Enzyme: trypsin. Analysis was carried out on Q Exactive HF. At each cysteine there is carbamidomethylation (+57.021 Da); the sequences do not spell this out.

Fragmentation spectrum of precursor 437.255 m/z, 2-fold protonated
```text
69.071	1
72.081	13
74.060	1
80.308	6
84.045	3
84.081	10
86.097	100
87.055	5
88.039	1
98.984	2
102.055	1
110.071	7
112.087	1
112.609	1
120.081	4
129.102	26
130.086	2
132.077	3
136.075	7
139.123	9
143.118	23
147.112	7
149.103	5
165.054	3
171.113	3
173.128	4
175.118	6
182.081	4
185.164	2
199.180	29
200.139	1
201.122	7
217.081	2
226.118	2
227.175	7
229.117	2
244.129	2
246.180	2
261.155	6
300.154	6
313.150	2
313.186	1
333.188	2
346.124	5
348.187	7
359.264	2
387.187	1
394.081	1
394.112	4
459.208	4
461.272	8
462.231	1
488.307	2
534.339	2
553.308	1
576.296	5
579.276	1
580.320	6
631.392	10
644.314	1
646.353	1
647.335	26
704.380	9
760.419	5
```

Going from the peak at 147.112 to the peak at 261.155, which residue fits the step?
The spacing comes out at 114.043. That corresponds to asparagine (N), residue mass 114.043.

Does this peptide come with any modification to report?
The answer is no.

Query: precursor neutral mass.
872.495 Da = 2 × (m/z − 1.00728).

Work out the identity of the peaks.
147.112 y1 +K | 261.155 y2 +N | 348.187 y3 +S | 461.272 y4 +L | 576.296 y5 +D | 647.335 y6 +A | 760.419 y7 +L | 227.175 b2 +LL | 129.102 y1-H2O | 130.086 y1-NH3 | 244.129 y2-NH3 | 199.180 a2 | 173.128 LS-CO internal | 201.122 LS internal | 229.117 DL internal | 300.154 LAD internal | 84.081 Imm-K-NH3 | 86.097 Imm-L/I | 87.055 Imm-N | 88.039 Imm-D

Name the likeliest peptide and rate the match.
LLADLSNK (confidence 99%)
Likely also present: GISEELVK/2 at m/z 437.75, with 171.113 b2 | 246.180 y2 | 359.264 y3 | 387.187 b4 | 488.307 y4 | 704.380 y6